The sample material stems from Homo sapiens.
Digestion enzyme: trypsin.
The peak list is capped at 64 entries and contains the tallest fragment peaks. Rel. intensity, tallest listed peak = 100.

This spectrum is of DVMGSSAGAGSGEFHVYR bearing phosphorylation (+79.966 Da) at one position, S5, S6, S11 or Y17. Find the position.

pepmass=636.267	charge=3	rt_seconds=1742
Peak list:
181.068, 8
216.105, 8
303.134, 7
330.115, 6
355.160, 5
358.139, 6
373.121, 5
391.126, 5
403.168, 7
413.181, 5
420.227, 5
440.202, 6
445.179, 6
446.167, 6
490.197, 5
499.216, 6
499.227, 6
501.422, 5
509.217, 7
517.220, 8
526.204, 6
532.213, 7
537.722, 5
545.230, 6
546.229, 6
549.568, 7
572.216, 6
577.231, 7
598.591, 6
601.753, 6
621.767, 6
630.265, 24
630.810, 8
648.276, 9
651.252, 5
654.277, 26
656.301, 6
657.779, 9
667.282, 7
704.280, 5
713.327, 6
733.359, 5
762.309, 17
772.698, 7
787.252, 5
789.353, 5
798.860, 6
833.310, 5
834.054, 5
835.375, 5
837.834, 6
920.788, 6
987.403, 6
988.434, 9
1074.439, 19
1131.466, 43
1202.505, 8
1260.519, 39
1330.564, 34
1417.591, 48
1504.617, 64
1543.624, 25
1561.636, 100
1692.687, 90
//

Y17 is the modified position, so the peptide reads DVMGSSAGAGSGEFHVY(ph)R. The signal assigned to y3 at 517.220, y4 at 654.277 and y7 at 987.403 is compatible with Y17 and not with S11. Y17 fits y4 at 654.277, y9 at 1131.466 and y12 at 1330.564; the alternative, S6, fails to. Judged by y9 at 1131.466, y12 at 1330.564 and y13 at 1417.591, the fit is to Y17 and not to S5.

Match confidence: 99%
Explained peaks: 403.168 b4; 490.197 b5; 517.220 y3; 537.722 y8++; 577.231 b6; 601.753 y10++; 630.265 y11++; 648.276 b7; 654.277 y4; 837.834 y16-H2O++; 987.403 y7; 1074.439 y8; 1131.466 y9; 1202.505 y10; 1330.564 y12; 1417.591 y13; 1504.617 y14; 1543.624 y15-H2O; 1561.636 y15; 1692.687 y16